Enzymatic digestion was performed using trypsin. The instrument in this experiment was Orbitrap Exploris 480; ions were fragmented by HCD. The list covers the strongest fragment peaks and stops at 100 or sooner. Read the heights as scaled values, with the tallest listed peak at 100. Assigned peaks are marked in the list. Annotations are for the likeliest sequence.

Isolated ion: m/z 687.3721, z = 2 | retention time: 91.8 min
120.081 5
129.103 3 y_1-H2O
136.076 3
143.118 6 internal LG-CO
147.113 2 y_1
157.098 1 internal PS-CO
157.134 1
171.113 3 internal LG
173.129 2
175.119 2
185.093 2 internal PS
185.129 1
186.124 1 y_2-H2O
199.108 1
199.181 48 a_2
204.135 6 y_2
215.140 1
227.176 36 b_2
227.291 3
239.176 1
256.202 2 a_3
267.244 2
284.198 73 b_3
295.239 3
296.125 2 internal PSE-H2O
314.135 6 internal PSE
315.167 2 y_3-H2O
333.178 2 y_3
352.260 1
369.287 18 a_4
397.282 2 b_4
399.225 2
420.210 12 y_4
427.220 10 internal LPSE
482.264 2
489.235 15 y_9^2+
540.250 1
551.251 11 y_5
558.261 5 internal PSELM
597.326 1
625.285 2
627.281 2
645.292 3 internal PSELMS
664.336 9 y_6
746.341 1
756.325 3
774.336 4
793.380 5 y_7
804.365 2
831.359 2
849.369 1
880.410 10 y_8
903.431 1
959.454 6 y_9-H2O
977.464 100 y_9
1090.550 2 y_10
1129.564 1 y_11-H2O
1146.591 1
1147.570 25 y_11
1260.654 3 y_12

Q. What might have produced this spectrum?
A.
#1 LLGLPSELMSEGK | 99%

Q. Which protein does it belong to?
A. Branched-chain-amino-acid aminotransferase-like protein 2 (At5g27410, Q9ASR4), residues 87 to 99; number of other genes with the same peptide: 3.

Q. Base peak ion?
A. At m/z 977.464: y_9, corresponding to the last 9 residues (PSELMSEGK), charge 1+.

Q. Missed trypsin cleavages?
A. It has none.

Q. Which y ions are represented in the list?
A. y1, y2, y3, y4, y5, y6, y7, y8, y9, y10, y11 and y12.